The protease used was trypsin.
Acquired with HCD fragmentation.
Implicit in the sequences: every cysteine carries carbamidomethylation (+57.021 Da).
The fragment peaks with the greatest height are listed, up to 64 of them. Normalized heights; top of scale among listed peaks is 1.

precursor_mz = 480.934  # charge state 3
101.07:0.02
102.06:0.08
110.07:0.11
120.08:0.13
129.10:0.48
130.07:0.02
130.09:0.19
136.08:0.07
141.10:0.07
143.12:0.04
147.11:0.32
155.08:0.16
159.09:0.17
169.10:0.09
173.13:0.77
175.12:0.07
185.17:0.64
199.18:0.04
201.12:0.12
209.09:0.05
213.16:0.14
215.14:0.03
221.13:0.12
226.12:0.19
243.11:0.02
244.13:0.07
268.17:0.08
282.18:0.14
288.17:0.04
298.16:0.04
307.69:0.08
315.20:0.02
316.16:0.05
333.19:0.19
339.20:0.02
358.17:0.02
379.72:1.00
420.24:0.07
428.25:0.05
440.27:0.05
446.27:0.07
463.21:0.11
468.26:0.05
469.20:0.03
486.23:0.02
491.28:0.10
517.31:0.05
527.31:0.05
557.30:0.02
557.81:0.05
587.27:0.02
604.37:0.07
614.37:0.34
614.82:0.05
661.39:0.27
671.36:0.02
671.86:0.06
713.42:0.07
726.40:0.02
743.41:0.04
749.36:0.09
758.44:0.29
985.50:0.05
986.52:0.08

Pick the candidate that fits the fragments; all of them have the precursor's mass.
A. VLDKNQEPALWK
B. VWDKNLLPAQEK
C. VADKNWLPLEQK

Select A (VLDKNQEPALWK).

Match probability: 99%
Peaks accounted for: 185.17 -> a2, 129.10 -> y1-H2O, 614.37 -> y5, 147.11 -> y1, 333.19 -> y2, 130.09 -> y1-NH3, 159.09 -> immonium W, 282.18 -> internal-PAL, 213.16 -> b2, 307.69 -> y5++, 102.06 -> immonium E, 446.27 -> y3, 316.16 -> y2-NH3, 614.82 -> y10++, 985.50 -> y8, 468.26 -> internal-PALW, 517.31 -> y4, 743.41 -> y6, 469.20 -> internal-NQEP, 557.30 -> y9++, 101.07 -> immonium Q, 671.36 -> y11++, 486.23 -> internal-DKNQ, 358.17 -> internal-DKN